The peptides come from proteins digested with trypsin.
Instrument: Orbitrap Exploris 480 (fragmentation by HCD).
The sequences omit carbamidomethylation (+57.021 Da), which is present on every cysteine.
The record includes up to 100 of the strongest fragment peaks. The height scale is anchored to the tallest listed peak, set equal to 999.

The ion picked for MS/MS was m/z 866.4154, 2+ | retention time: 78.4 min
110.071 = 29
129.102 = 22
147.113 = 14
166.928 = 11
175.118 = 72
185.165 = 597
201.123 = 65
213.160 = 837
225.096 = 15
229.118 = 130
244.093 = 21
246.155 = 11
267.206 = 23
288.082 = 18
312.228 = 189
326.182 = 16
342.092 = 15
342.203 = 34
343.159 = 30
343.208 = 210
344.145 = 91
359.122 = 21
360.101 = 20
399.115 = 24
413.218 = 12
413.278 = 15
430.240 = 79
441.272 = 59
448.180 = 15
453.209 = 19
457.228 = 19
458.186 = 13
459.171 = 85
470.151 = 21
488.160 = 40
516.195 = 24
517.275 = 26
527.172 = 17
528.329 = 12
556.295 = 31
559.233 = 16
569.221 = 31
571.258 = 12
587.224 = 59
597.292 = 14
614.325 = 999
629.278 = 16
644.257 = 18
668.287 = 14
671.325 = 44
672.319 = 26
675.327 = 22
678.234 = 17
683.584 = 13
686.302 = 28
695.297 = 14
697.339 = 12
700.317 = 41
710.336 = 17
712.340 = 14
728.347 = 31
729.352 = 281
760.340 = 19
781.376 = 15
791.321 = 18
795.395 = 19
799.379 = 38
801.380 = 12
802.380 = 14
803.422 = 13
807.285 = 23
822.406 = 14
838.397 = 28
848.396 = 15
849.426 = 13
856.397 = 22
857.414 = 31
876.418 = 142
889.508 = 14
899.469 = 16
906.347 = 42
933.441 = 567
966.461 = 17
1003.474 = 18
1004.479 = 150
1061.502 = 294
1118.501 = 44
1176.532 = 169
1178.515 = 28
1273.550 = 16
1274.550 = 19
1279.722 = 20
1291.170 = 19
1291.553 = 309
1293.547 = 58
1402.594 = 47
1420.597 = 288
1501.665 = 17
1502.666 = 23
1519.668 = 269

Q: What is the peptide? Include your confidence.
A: {"VIVEDDGAGFDPSSPAR": 0.99}

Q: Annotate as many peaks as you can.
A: 175.12 = y1, 246.16 = y2, 343.21 = y3, 430.24 = y4, 517.28 = y5, 614.33 = y6, 729.35 = y7, 876.42 = y8, 933.44 = y9, 1004.48 = y10, 1061.50 = y11, 1176.53 = y12, 1291.55 = y13, 1420.60 = y14, 1519.67 = y15, 760.34 = y15^2, 213.16 = b2, 312.23 = b3, 441.27 = b4, 556.30 = b5, 671.33 = b6, 728.35 = b7, 799.38 = b8, 856.40 = b9, 1003.47 = b10, 1118.50 = b11, 326.18 = y3-NH3, 413.22 = y4-NH3, 597.29 = y6-NH3, 1273.55 = y13-H2O, 1402.59 = y14-H2O, 1501.67 = y15-H2O, 710.34 = b7-H2O, 781.38 = b8-H2O, 838.40 = b9-H2O, 185.17 = a2, 413.28 = a4, 857.41 = precursor-H2O^2, 201.12 = internal VE-CO, 229.12 = internal VE, 244.09 = internal DGA, 288.08 = internal DDG, 342.09 = internal EDD-H2O, 342.20 = internal IVE, 343.16 = internal SSPA, 344.15 = internal VED, 359.12 = internal DDGA, 360.10 = internal EDD, 457.23 = internal IVED, 459.17 = internal VEDD, 1274.55 = y13-H2O 13C, 1502.67 = y15-H2O 13C

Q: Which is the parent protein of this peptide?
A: histidine kinase (RL2893, Q1MF91, Rhizobium johnstonii), residues 297 to 313; it is shared, with other genes numbering 11.

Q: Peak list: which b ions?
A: b2, b3, b4, b5, b6, b7, b8, b9, b10 and b11.

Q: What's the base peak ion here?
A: That peak, m/z 614.325, is y6: the last 6 residues (PSSPAR), charge 1+.

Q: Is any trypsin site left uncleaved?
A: Zero.